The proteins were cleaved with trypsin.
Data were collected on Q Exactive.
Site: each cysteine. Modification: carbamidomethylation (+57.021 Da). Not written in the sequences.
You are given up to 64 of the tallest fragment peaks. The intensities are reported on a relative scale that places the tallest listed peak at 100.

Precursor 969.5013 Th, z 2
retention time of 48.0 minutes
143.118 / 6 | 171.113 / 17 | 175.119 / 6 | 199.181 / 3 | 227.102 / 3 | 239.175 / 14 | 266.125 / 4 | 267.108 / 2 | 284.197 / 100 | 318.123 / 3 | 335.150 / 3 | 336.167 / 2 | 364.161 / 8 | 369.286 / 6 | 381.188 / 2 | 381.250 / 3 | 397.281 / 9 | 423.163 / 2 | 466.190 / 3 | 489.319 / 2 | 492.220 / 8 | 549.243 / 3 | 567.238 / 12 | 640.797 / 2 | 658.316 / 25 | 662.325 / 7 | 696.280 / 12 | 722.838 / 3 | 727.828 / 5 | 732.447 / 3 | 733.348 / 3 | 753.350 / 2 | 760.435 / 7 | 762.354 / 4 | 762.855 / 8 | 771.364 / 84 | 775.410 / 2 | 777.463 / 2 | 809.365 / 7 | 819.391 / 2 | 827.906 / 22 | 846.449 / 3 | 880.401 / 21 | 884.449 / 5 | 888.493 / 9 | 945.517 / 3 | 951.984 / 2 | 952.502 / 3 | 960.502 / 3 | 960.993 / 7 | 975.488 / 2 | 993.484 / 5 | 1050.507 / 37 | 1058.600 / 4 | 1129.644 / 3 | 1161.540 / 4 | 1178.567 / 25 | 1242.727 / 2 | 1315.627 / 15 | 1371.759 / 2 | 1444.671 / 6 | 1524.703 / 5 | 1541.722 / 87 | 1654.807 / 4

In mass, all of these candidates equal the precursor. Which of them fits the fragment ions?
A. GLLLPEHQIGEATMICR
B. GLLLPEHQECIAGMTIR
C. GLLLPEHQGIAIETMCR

Candidate C, GLLLPEHQGIAIETMCR. b and y ions matched in the spectrum: 20 for A, 17 for B and 29 for C.

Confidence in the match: firm
Assignments: a2 = 143.118; b2 = 171.113; y1 = 175.119; internal PE = 227.102; internal HQ = 266.125; internal EH = 267.108; b3 = 284.197; y2-NH3 = 318.123; y2 = 335.150; internal PEH = 364.161; a4 = 369.286; b4 = 397.281; y3 = 466.190; internal PEHQ = 492.220; internal PEHQG = 549.243; y4 = 567.238; y11^2+ = 658.316; internal PEHQGI = 662.325; y5 = 696.280; y12^2+ = 722.838; a7 = 732.447; b7 = 760.435; y13-H2O^2+ = 762.354; y13-NH3^2+ = 762.855; y13^2+ = 771.364; y6 = 809.365; y14-NH3^2+ = 819.391; y14^2+ = 827.906; y7 = 880.401; y15^2+ = 884.449; b8 = 888.493; b9 = 945.517; p-H2O^2+ = 960.502; p-NH3^2+ = 960.993; y8 = 993.484; y9 = 1050.507; b10 = 1058.600; b11 = 1129.644; y10-NH3 = 1161.540; y10 = 1178.567; b12 = 1242.727; y11 = 1315.627; b13 = 1371.759; y12 = 1444.671; y13-NH3 = 1524.703; y13 = 1541.722; y14 = 1654.807